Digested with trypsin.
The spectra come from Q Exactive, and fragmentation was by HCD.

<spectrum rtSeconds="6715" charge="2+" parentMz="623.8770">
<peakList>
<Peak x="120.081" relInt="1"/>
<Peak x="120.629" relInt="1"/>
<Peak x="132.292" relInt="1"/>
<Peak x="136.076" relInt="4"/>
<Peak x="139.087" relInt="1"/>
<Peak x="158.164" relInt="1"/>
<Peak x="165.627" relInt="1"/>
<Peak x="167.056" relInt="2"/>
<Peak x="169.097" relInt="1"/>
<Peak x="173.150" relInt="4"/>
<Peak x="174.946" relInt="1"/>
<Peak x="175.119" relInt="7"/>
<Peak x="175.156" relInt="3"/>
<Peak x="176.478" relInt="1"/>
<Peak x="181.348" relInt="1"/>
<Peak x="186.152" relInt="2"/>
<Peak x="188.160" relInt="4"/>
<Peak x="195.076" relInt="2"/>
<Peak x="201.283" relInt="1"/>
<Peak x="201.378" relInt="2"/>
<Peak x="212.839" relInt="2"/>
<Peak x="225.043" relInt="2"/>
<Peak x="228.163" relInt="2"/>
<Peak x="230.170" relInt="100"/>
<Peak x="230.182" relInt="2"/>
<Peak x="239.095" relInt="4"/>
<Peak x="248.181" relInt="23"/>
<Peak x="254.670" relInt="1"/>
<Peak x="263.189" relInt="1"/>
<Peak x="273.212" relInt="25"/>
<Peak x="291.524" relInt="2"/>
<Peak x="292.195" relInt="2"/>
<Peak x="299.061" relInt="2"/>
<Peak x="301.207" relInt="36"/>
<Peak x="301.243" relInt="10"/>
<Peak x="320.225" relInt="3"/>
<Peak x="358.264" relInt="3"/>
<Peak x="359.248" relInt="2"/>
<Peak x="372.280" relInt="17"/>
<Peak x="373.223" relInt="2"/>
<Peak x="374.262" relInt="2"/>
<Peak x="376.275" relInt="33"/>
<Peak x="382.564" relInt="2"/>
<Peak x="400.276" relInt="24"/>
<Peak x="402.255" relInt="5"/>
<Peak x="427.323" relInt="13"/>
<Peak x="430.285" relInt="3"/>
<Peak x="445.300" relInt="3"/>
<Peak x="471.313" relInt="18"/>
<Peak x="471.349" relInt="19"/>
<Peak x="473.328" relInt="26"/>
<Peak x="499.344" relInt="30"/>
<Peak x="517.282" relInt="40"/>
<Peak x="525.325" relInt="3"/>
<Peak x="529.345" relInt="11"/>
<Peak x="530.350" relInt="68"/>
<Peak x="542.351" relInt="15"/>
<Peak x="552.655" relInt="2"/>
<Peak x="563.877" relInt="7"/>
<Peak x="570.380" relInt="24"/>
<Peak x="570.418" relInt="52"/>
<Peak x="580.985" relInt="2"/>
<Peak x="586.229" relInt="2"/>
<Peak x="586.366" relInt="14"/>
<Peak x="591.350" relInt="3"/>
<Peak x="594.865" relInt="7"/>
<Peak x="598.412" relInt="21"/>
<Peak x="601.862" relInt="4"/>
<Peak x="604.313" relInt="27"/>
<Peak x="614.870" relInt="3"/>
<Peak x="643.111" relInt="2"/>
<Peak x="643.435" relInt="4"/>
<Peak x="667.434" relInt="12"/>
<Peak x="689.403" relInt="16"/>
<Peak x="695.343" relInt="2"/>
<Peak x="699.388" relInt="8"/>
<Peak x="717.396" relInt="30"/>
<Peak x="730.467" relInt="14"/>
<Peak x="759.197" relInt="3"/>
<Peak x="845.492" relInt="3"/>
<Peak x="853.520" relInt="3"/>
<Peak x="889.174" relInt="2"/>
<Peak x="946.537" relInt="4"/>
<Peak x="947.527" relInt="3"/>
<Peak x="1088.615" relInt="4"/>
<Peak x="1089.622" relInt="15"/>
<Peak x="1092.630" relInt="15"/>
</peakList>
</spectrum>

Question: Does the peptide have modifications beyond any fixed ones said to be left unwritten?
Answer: Yes, modified as follows: a TMT 6/10/11-plex tag on the N-terminus and a TMT 6/10/11-plex tag on K8.

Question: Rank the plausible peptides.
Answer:
#1 [TMT6plex]-ATDSLPGK[TMT6plex]: probable

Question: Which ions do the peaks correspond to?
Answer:
- 230.170: tag ion
- 530.350: y3
- 517.282: b3
- 301.207: b1
- 376.275: y1
- 717.396: b5
- 604.313: b4
- 273.212: a1
- 689.403: a5
- 730.467: y5
- 699.388: b5-H2O
- 402.255: b2
- 643.435: y4
- 946.537: y7
- 614.870: prec-H2O++
- 845.492: y6
- 358.264: y1-H2O
- 359.248: y1-NH3
- 374.262: a2

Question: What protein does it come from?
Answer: MAP kinase-interacting serine/threonine-protein kinase 1 (MKNK1, Q9BUB5), residues 36 to 43.

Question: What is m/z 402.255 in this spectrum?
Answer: m/z 402.255 is due to b2, that is, the first 2 residues (AT), charge 1+.

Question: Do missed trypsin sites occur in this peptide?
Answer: No missed cleavages.